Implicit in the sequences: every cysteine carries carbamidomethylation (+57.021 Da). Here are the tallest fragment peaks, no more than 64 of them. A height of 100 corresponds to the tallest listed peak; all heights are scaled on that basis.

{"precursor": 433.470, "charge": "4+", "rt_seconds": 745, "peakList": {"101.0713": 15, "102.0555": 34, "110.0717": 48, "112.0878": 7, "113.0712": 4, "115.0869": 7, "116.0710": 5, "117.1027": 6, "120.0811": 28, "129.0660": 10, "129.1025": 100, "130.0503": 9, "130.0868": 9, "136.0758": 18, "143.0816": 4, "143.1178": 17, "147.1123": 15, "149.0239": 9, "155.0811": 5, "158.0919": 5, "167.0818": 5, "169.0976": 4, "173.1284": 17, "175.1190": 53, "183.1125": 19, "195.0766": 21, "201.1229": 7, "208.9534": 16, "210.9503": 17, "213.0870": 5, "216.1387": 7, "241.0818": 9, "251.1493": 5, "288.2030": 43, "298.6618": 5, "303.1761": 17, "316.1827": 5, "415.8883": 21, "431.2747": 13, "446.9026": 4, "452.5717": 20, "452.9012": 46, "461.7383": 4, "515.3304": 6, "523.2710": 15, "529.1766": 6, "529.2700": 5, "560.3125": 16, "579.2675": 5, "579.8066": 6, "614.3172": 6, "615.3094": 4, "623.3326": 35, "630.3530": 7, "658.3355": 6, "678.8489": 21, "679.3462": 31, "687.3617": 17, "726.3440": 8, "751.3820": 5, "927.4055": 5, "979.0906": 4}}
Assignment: EEVQSLREEAEKQR (0.90)
PTMs: none | Calculated mass: 1729.8595 Da | Intensity explained: 36% | Taxon: Homo sapiens
Fragment assignments: immonium Q 101.0713; a1 102.0555; immonium R-17 112.0878; y1-17 158.0919; y1 175.1190; y3^2+ 216.1387; b2-18 241.0818; y2 303.1761; y5^2+ 316.1827; y10^3+ 415.8883; y3 431.2747; y8^2+ 523.2710; y4 560.3125; y9^2+ 579.8066; y5-17 614.3172; y10^2+ 623.3326; y11-17^2+ 678.8489; y11-17^2+ 13C 679.3462; y11^2+ 687.3617

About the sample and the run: The sample was sourced from Homo sapiens. Experimental condition: material: primary fibroblasts; treatment: untreated control; extract: nuclear protein fraction; method: LC-MS/MS Q Exactive, data-dependent, label-free. Protein cleavage by trypsin. Fragmentation technique: HCD.